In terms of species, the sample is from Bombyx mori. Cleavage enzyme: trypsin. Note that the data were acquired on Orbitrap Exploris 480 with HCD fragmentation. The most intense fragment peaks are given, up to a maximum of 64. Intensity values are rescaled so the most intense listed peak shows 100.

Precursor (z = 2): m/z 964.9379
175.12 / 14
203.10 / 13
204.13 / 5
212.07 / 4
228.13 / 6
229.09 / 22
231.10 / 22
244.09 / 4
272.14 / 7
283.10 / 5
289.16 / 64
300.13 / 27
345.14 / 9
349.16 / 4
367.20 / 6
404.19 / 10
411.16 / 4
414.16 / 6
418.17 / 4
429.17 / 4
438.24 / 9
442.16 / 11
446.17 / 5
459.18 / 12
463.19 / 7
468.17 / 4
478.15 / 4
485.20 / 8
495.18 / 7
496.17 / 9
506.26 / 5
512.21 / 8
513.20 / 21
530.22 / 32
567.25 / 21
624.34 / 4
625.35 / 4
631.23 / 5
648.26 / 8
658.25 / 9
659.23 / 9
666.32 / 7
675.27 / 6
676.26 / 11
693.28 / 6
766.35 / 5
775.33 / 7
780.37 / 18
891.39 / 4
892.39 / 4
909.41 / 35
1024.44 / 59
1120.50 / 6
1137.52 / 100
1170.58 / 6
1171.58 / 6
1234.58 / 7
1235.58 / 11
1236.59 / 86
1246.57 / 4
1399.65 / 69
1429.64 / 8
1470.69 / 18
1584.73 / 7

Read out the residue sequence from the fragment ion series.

The precursor has m/z 964.9379 and charge 2+, which gives a neutral mass of 1927.861 Da.

y series from the C-terminal end, starting value H2O + H+ (19.018):
y1 175.12: +156.10 = R
y2 289.16: +114.04 = N
y3 404.19: +115.03 = D
y4 567.25: +163.06 = Y
y5 666.32: +99.07 = V
y6 780.37: +114.05 = N
y7 909.41: +129.04 = E
y8 1024.44: +115.03 = D
y9 1137.52: +113.08 = L/I
y10 1236.59: +99.07 = V
y11 1399.65: +163.06 = Y
y12 1470.69: +71.04 = A
y13 1584.73: +114.04 = N
How far from the last y ion to MH+? 344.14 = residues not identified by this step

b-ion ladder, read starting at the N-terminus, from a single proton (1.007):
b2 231.10: +230.09 = tentatively E + T, or M + V, order unknown
b3 345.14: +114.04 = N
b4 459.18: +114.04 = N
b5 530.22: +71.04 = A
b6 693.28: +163.06 = Y

From these steps alone: {230.09}NNAYVLDENVYDNR. Leu and Ile weigh the same, so both are written L.

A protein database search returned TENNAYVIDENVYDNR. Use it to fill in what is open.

TE accounts for the 230.09 gap (calc. 230.090).
Calculated mass 1927.855 Da; observed 1927.861 Da.

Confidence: confident, 99%
Annotation:
* 175.12 = y1
* 203.10 = a2
* 229.09 = int NN
* 231.10 = b2
* 244.09 = int EN
* 272.14 = y2-NH3
* 289.16 = y2
* 300.13 = int NNA
* 345.14 = b3
* 404.19 = y3
* 429.17 = int ENNA
* 442.16 = b4-NH3
* 459.18 = b4
* 463.19 = int NNAY
* 512.21 = b5-H2O
* 513.20 = b5-NH3
* 530.22 = b5
* 567.25 = y4
* 666.32 = y5
* 675.27 = b6-H2O
* 676.26 = b6-NH3
* 693.28 = b6
* 775.33 = b7-NH3
* 780.37 = y6
* 891.39 = y7-H2O
* 892.39 = y7-NH3
* 909.41 = y7
* 1024.44 = y8
* 1120.50 = y9-NH3
* 1137.52 = y9
* 1236.59 = y10
* 1399.65 = y11
* 1470.69 = y12
* 1584.73 = y13